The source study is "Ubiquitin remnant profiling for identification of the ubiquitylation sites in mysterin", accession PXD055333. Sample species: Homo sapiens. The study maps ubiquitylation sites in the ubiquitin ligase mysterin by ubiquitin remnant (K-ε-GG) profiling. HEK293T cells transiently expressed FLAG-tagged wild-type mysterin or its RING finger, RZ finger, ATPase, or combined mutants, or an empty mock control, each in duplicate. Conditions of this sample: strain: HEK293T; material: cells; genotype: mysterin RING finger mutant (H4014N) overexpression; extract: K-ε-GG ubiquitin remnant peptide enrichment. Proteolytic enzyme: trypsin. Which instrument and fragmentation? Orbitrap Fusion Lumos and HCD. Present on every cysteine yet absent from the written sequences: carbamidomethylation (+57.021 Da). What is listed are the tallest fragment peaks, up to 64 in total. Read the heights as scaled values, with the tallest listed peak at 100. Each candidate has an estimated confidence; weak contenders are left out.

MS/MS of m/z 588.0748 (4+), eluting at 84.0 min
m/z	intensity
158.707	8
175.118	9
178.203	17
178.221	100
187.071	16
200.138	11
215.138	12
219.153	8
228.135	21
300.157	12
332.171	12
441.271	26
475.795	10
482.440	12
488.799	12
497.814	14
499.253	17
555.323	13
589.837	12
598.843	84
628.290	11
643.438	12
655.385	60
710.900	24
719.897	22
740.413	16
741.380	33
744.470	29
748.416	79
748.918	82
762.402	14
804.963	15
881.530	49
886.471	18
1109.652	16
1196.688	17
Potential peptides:
#1 INLEAAELGEISDIHTK[+114.0429]LLR, high
Calculated monoisotopic mass: 2348.2700 Da | Precursor error: +0.1 ppm | Bond coverage: 11 of 19 | Protein match: Serine/threonine-protein kinase TBK1 (TBK1, Q9UHD2) | Residues: 488-507 | Residues the ladder does not order: I1-N2, L3-E7, T16-L19
Peak identities: 175.118 [y1], 187.071 [int(GE)], 200.138 [a2], 228.135 [b2], 300.157 [int(ELG)], 441.271 [y6 2+], 488.799 [y7-H2O 2+], 497.814 [y7 2+], 555.323 [y8 2+], 589.837 [y9-H2O 2+], 598.843 [y9 2+], 655.385 [y10 2+], 710.900 [y11-H2O 2+], 719.897 [y11 2+], 741.380 [b7], 744.470 [y5], 748.416 [y12 2+], 748.918 [y12 2+ M+1], 804.963 [y13 2+], 881.530 [y6], 1109.652 [y8], 1196.688 [y9]